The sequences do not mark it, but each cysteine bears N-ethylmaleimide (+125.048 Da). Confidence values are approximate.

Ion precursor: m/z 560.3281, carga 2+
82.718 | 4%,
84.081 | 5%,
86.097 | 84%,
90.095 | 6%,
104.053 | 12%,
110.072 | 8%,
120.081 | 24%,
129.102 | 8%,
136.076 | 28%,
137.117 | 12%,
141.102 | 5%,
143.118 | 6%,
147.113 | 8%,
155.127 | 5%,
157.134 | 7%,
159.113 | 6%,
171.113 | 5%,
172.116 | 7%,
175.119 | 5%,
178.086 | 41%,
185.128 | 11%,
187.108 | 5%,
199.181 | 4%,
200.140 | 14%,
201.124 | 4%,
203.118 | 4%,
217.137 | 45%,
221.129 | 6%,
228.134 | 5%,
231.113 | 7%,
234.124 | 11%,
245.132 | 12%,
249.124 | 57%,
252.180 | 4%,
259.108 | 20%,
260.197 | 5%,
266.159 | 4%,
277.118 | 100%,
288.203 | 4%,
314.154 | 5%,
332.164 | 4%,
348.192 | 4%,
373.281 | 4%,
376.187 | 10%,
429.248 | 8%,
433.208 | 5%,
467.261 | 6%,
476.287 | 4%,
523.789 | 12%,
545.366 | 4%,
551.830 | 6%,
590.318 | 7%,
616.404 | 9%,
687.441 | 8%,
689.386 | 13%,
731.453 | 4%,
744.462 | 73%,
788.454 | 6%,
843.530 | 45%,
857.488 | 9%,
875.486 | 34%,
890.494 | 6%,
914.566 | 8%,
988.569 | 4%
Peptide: (+42.01)-YAVGAAATILK (confidence 0.85); another sequence or form (confidence 0.15)
Mods: acetylation on the N-terminus; Molecular formula: C52H86N12O15; Matched intensity: 60%; Bonds covered: 9 of 10; Precursor neutral mass: 1118.642 Da; Residues the ladder does not order: A7-T8
Peak identities:
mz,ion
84.081,imm K-NH3
86.097,imm L/I
129.102,y1-H2O
136.076,imm Y
143.118,internal-AV-CO
147.113,y1
171.113,internal-AV
178.086,a1
228.134,internal-AVG
249.124,a2
259.108,b2-H2O
260.197,y2
277.118,b2
348.192,a3
373.281,y3
376.187,b3
433.208,b4
545.366,y5
616.404,y6
687.441,y7
744.462,y8
843.530,y9
914.566,y10

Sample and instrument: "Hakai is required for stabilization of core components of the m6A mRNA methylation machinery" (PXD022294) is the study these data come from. Taxon: Drosophila melanogaster. Experimental condition: strain: S2R+; material: cells; silac mix: Hakai knockdown (heavy) vs lacZ control knockdown (light), forward. Cleavage enzyme: trypsin. Instrument: Q Exactive Plus; fragmentation: HCD.